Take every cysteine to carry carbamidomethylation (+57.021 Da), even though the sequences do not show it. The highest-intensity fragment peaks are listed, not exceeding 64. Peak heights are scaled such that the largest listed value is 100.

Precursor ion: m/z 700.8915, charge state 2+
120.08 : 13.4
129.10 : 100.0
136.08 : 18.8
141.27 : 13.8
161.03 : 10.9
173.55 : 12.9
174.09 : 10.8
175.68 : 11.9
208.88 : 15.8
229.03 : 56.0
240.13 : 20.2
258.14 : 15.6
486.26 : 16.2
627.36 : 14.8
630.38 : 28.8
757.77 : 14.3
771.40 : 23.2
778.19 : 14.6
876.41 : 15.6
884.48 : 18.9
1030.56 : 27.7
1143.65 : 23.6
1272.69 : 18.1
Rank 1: KEIDWVLLEQK (firm, 99%)
Chemical formula: C65H105N15O19; Theoretical neutral mass: 1399.7711 Da; Precursor mass error: -1.9 ppm; Share of listed intensity explained: 57%; Bond coverage: 6 of 10; Species: Homo sapiens
Interpreted peaks:
120.08 : 13.4 "?"
129.10 : 100.0 "y1-H2O"
136.08 : 18.8 "?"
141.27 : 13.8 "?"
161.03 : 10.9 "?"
173.55 : 12.9 "?"
174.09 : 10.8 "?"
175.68 : 11.9 "?"
208.88 : 15.8 "?"
229.03 : 56.0 "?"
240.13 : 20.2 "b2-H2O"
258.14 : 15.6 "b2"
486.26 : 16.2 "b4"
627.36 : 14.8 "?"
630.38 : 28.8 "y5"
757.77 : 14.3 "?"
771.40 : 23.2 "b6"
778.19 : 14.6 "?"
876.41 : 15.6 "?"
884.48 : 18.9 "b7"
1030.56 : 27.7 "y8"
1143.65 : 23.6 "y9"
1272.69 : 18.1 "y10"

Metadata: Taxon: Homo sapiens. Recorded for this sample: material: frontal cortex; clinical group: Alzheimer's disease. Proteins were proteolysed with Lys-N. Spectra were recorded on Orbitrap Eclipse using HCD fragmentation.